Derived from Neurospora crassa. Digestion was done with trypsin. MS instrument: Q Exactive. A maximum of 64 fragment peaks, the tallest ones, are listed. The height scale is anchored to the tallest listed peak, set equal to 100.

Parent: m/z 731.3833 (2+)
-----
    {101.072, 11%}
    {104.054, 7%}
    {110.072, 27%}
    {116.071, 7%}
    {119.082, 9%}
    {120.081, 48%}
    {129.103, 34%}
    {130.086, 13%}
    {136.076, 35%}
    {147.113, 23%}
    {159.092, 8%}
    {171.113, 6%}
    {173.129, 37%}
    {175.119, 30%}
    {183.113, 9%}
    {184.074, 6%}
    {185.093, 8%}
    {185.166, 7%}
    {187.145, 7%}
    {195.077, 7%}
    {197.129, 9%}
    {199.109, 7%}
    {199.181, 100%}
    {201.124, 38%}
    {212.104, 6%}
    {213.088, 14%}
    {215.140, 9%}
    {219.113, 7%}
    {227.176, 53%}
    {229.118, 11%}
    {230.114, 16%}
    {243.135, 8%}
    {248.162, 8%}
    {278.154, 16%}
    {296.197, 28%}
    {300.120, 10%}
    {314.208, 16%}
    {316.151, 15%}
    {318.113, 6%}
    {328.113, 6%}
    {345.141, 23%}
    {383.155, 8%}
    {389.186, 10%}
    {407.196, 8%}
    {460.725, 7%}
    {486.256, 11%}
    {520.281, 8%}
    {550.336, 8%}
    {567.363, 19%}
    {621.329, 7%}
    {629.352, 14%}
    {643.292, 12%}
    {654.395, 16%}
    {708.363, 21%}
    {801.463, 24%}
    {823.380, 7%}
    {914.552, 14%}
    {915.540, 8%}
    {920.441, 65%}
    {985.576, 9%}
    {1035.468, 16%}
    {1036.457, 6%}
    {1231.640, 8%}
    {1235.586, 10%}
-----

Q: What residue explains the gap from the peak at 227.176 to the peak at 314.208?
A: A residue mass of 87.032, that of serine (S), matches the observed gap of 87.032.

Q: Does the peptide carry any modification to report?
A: No reportable modification.

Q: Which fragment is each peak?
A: 147.113 = y1, 278.154 = y2, 407.196 = y3, 520.281 = y4, 621.329 = y5, 708.363 = y6, 920.441 = y8, 460.725 = y8++, 1035.468 = y9, 1235.586 = y11, 227.176 = b2, 314.208 = b3, 129.103 = y1-H2O, 130.086 = y1-NH3, 389.186 = y3-H2O, 296.197 = b3-H2O, 199.181 = a2, 300.120 = int(PDS), 316.151 = int(SLD), 328.113 = int(DPD), 643.292 = int(PDSTLE), 104.054 = immonium M

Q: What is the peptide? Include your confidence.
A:
1) ILSLDPDSTLEMK, probability 0.99

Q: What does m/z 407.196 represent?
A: The ion y3 accounts for m/z 407.196: the last 3 residues (EMK), charge 1+.

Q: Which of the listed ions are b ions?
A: b2 and b3.

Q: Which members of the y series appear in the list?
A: y1, y2, y3, y4, y5, y6, y8, y9 and y11.